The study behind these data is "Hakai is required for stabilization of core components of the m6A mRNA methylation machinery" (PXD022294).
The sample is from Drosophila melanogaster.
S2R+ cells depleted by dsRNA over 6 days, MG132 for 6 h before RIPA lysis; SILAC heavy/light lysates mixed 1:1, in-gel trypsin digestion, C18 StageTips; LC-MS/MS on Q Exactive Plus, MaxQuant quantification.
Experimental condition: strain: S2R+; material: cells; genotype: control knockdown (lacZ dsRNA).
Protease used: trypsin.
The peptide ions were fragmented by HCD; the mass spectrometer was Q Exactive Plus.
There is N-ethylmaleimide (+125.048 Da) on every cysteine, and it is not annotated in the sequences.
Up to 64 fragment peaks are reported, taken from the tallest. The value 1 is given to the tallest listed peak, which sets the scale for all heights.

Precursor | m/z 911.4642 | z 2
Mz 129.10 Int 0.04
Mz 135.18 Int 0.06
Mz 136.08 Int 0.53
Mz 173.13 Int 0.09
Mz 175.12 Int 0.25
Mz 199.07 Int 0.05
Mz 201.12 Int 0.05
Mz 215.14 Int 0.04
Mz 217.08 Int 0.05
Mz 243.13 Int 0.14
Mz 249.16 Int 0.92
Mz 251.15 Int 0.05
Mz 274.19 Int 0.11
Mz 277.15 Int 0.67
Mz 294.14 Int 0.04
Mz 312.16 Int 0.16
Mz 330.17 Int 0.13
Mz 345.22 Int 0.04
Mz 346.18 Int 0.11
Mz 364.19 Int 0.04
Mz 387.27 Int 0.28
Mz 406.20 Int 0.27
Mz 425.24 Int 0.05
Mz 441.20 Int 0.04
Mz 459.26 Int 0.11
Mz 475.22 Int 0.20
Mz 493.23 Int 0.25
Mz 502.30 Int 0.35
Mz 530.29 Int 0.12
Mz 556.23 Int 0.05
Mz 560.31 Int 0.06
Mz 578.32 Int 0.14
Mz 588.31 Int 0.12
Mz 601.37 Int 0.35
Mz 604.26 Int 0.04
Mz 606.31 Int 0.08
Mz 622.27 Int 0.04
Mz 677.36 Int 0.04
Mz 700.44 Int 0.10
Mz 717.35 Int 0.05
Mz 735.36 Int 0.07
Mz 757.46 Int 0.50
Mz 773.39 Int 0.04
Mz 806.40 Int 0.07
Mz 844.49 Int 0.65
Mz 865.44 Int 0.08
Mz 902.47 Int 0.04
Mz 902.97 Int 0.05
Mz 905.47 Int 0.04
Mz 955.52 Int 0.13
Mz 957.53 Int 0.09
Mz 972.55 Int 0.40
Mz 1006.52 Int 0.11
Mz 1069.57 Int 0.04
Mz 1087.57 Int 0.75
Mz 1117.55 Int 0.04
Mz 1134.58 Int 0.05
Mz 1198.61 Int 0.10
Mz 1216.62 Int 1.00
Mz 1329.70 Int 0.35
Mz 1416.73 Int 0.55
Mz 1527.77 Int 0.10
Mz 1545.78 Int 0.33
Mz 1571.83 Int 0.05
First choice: YLESLEDQSGVVDLVR
ID confidence: 99%
Other possibilities: none
Mass error: -1.0 ppm
Backbone bonds with an ion: 14 of 15
Explained peaks:
175.12: y1
274.19: y2
387.27: y3
502.30: y4
601.37: y5
700.44: y6
757.46: y7
844.49: y8
972.55: y9
1087.57: y10
1216.62: y11
1329.70: y12
1416.73: y13
1545.78: y14
773.39: y14++
277.15: b2
406.20: b3
493.23: b4
606.31: b5
735.36: b6
955.52: y9-NH3
1069.57: y10-H2O
1198.61: y11-H2O
1527.77: y14-H2O
475.22: b4-H2O
588.31: b5-H2O
717.35: b6-H2O
249.16: a2
578.32: a5
173.13: internal-SL-CO
199.07: internal-ES-H2O
201.12: internal-SL
215.14: internal-LE-CO
217.08: internal-ES
243.13: internal-LE
312.16: internal-LES-H2O
330.17: internal-LES
136.08: Y immonium